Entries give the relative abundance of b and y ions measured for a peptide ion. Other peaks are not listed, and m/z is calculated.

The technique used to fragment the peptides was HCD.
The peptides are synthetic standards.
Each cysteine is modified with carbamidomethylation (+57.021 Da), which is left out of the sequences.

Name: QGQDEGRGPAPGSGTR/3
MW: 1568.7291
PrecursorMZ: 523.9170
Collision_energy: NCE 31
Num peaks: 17
175.119 12 y1
186.087 12 b2
287.651 91 y6^2
314.146 3 b3
333.188 2 y3
371.696 3 y8^2
400.206 2 y9^2
414.683 2 b8^2
420.220 8 y4
477.242 34 y5
506.768 71 y11^2
571.289 60 y12^2
574.294 100 y6
628.803 75 y13^2
692.832 31 y14^2
721.343 37 y15^2
799.406 5 y9

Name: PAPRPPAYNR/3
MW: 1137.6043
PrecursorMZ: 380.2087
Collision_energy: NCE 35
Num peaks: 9
169.097 27 b2
175.119 37 y1
359.188 20 y6^2
437.238 6 y7^2
485.764 100 y8^2
521.283 70 y9^2
523.262 5 y4
620.315 13 y5
717.368 50 y6

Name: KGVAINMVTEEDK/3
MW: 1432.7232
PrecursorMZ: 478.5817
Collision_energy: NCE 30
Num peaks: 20
147.113 8 y1
262.140 17 y2
285.192 2 b3
292.182 3 b6^2
311.140 4 y5^2
356.229 15 b4
357.702 1 b7^2
360.674 1 y6^2
391.182 13 y3
457.760 1 b9^2
469.313 19 b5
520.225 13 y4
522.281 1 b10^2
583.356 49 b6
621.273 100 y5
714.397 41 b7
720.341 28 y6
813.465 3 b8
851.382 7 y7
965.424 1 y8

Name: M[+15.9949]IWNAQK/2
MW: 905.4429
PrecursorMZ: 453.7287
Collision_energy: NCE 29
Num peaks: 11
147.113 22 y1
261.127 14 b2
275.171 11 y2
323.669 2 y5^2
346.208 21 y3
447.206 9 b3
460.251 38 y4
561.249 4 b4
632.286 7 b5
646.331 100 y5
759.415 15 y6